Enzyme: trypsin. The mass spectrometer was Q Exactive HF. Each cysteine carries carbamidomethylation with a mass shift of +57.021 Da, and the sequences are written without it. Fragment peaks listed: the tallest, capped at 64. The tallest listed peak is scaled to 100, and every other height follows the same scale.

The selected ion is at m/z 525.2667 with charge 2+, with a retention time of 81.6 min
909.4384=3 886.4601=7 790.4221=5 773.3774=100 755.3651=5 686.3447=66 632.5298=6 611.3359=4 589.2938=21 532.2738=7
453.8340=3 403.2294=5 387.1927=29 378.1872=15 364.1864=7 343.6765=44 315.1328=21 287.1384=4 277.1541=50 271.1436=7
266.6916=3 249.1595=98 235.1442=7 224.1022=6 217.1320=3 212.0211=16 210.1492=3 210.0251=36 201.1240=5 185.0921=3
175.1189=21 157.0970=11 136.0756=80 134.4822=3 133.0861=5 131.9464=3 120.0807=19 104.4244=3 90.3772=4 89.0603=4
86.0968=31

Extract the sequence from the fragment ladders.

For the precursor at m/z 525.2667 in charge state 2+, the neutral mass is 1048.519 Da.

y series, C-terminal residue first, counted from water plus a proton (19.018):
y1 175.1189: +156.1011 = R
y3 403.2294: +228.1105 = a gap consistent with D + L/I, or E + V, or M + P
y4 532.2738: +129.0444 = E
y5 589.2938: +57.0200 = G
y6 686.3447: +97.0509 = P
y7 773.3774: +87.0327 = S
y8 886.4601: +113.0827 = L/I
Whole peptide (MH+) minus the last y ion: 163.07 = Y

b ions: N-terminus first, starting mass one proton (1.007):
b2 277.1541: +276.1468 = a gap consistent with L/I + Y
b3 364.1864: +87.0323 = S

Together the steps give YLSPGE[228.1105]R, with each open stretch written as its mass. Mass does not tell L from I, so L stands for either.

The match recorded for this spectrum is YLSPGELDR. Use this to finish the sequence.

228.1105 = LD (calculated 228.111)
Whole peptide: calculated 1048.519 Da, measured 1048.519.

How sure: firm, 99%
Interpreted peaks:
86.0968 → imm L/I
136.0756 → imm Y
157.0970 → int. SP-28
175.1189 → y1
185.0921 → int. SP
201.1240 → int. LS
249.1595 → a2
277.1541 → b2
343.6765 → y6^2
364.1864 → b3
378.1872 → y7-18^2
387.1927 → y7^2
403.2294 → y3
532.2738 → y4
589.2938 → y5
686.3447 → y6
755.3651 → y7-18
773.3774 → y7
886.4601 → y8